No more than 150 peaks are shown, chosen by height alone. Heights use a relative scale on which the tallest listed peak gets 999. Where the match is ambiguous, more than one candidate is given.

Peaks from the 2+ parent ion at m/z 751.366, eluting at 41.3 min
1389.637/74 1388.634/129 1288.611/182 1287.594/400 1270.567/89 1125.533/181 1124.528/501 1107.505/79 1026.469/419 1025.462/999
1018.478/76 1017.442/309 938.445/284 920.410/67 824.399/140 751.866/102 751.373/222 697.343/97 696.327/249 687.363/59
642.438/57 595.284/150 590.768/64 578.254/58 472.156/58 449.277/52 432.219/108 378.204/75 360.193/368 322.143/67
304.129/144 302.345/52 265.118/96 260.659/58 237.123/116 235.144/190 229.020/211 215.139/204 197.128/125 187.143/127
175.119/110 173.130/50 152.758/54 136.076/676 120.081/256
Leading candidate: ITYVSNQTYQER
Confidence: 0.99
Also possible: none
Modified residues: none | Calculated mass: 1500.7209 Da | Intensity explained: 71% | Neutral mass: 1500.717 Da | Cleavage: one end was not made by the enzyme | Order not fixed by the main ion series: Q10-E11
Matched peaks:
136.076 imm(Y)
175.119 y(1)
187.143 a(2)
197.128 b(2)-H2O
215.139 b(2)
237.123 int(TY-CO)
265.118 int(TY)
360.193 b(3)-H2O
378.204 b(3)
432.219 y(3)
578.254 y(4)-NH3
595.284 y(4)
696.327 y(5)
824.399 y(6)
920.410 y(7)-H2O
938.445 y(7)
1025.462 y(8)
1026.469 y(8) isotope
1107.505 y(9)-NH3
1124.528 y(9)
1125.533 y(9) isotope
1270.567 y(10)-NH3
1287.594 y(10)
1388.634 y(11)
1389.637 y(11) isotope

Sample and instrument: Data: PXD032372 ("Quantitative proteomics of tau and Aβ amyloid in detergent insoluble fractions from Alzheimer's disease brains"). Material from Homo sapiens was analysed. Conditions of this sample: material: frontal cortex; clinical group: Alzheimer's disease. For digestion, trypsin was used. Fragmentation: HCD; instrument: Orbitrap Eclipse.